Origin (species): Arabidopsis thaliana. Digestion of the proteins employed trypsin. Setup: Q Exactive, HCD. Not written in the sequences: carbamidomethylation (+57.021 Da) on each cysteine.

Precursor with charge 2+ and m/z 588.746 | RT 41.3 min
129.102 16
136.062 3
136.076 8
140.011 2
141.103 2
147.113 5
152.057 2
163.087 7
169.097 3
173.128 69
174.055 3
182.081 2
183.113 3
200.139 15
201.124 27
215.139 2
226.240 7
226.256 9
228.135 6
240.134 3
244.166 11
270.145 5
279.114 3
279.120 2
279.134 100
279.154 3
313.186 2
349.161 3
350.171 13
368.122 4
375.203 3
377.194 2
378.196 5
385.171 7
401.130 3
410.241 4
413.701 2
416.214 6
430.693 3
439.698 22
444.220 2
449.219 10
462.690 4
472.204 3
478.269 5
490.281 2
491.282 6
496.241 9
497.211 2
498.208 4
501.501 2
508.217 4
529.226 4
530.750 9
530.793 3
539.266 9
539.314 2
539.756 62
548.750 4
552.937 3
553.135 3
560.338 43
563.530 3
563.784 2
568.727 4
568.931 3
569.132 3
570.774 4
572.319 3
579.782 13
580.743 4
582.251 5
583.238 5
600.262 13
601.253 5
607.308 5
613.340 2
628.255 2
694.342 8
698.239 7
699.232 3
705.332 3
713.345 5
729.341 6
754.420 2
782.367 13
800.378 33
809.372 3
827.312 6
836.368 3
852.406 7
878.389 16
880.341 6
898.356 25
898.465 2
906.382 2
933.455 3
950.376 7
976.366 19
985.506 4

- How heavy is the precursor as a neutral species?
  The m/z less the proton mass (1.00728), all multiplied by 2, is 1175.477 Da.

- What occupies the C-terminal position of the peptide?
  That is tyrosine (Y).

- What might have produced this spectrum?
  1. SLS[+79.9663]DSEKAPY, 0.99

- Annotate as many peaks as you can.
  136.076 -> immonium Y, 141.103 -> internal-AP-CO, 169.097 -> internal-AP, 173.128 -> a2, 182.081 -> y1, 183.113 -> b2-H2O, 200.139 -> internal-KA, 201.124 -> b2, 270.145 -> b3-H3PO4, 279.134 -> y2, 350.171 -> y3, 368.122 -> b3, 385.171 -> b4-H3PO4, 416.214 -> internal-SEKA, 439.698 -> y8-H3PO4^2, 449.219 -> b9-H3PO4^2, 472.204 -> b5-H3PO4, 478.269 -> y4, 496.241 -> y9-H3PO4^2, 498.208 -> b9^2, 539.756 -> precursor-H3PO4^2, 601.253 -> b6-H3PO4, 607.308 -> y5, 694.342 -> y6, 729.341 -> b7-H3PO4, 800.378 -> b8-H3PO4, 809.372 -> y7, 827.312 -> b7, 878.389 -> y8-H3PO4, 880.341 -> b8-H2O, 898.356 -> b8, 976.366 -> y8

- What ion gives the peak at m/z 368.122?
  m/z 368.122 corresponds to b3, i.e. the first 3 residues (SLS), charge 1+.

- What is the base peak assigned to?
  m/z 279.134 = y2; the last 2 residues (PY), charge 1+.